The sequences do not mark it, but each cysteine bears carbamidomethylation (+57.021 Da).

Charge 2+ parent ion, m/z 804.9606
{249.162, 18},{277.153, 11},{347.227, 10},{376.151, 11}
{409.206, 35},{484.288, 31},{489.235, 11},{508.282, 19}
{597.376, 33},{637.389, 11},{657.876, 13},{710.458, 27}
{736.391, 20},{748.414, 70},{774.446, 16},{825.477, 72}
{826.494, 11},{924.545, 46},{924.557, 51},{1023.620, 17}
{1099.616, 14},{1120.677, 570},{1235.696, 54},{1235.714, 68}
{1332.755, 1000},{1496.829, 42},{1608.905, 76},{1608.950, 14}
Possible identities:
1) LYPN[Deamidated]PVVDILHISK 99%
Formula: C76H121N17O21; Theoretical neutral mass: 1607.8923 Da; Cleavages seen: 11 of 13; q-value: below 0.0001; Observed mass: 1607.907 Da; Order taken from the database: I12-K14
Identified fragments:
{249.162, 18} <a2>,{277.153, 11} <b2>,{347.227, 10} <y3>,{376.151, 11} <int. YPN[Deamidated]>
{409.206, 35} <int. PN[Deamidated]PV>,{484.288, 31} <y4>,{489.235, 11} <b4>,{508.282, 19} <unassigned>
{597.376, 33} <y5>,{637.389, 11} <int. PVVDIL>,{657.876, 13} <y12-H2O++>,{710.458, 27} <y6>
{736.391, 20} <unassigned>,{748.414, 70} <y13++>,{774.446, 16} <unassigned>,{825.477, 72} <y7>
{826.494, 11} <unassigned>,{924.545, 46} <unassigned>,{924.557, 51} <y8>,{1023.620, 17} <y9>
{1099.616, 14} <unassigned>,{1120.677, 570} <y10>,{1235.696, 54} <y11>,{1235.714, 68} <unassigned>
{1332.755, 1000} <y12>,{1496.829, 42} <unassigned>,{1608.905, 76} <precursor>,{1608.950, 14} <unassigned>

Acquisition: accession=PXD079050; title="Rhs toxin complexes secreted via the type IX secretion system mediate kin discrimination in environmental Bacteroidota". The specimen is from Chryseobacterium nematophagum. Conditions of this sample: material: culture supernatant (secreted proteins); genotype: wild type; time: overnight culture; extract: TCA precipitation. Cleaved with trypsin. MS instrument: timsTOF HT.